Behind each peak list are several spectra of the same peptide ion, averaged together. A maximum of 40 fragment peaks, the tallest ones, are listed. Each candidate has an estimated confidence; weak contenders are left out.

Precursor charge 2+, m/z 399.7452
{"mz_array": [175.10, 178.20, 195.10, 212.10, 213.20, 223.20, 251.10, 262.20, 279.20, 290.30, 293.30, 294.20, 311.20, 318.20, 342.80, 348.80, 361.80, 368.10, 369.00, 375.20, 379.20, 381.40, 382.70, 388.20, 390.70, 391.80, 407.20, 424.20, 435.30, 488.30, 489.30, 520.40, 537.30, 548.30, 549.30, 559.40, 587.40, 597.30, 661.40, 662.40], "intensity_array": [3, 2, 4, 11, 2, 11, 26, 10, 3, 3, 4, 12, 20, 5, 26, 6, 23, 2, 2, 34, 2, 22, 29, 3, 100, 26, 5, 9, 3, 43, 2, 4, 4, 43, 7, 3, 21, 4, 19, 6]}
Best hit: NPVILSR (confidence 99%)
PTMs: none; Formula: C35H63N11O10; Calculated mass: 797.4759 Da; Order not shown by the fragments: none
Fragment matches: y1 = 175.10 | b2-NH3 = 195.10 | b2 = 212.10 | y2 = 262.20 | b3-H2O = 293.30 | b3-NH3 or y5++ = 294.20 | b3 = 311.20 | y6++ = 342.80 | y3 = 375.20 | p-H2O++ = 390.70 | b4-NH3 = 407.20 | b4 = 424.20 | y4 = 488.30 | y4 isotope = 489.30 | b5-NH3 = 520.40 | b5 = 537.30 | y5 = 587.40

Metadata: In terms of species, the sample is from Schizosaccharomyces pombe. The technique used to fragment the peptides was CID. MS2 resolution: low (0.5 m/z tolerance).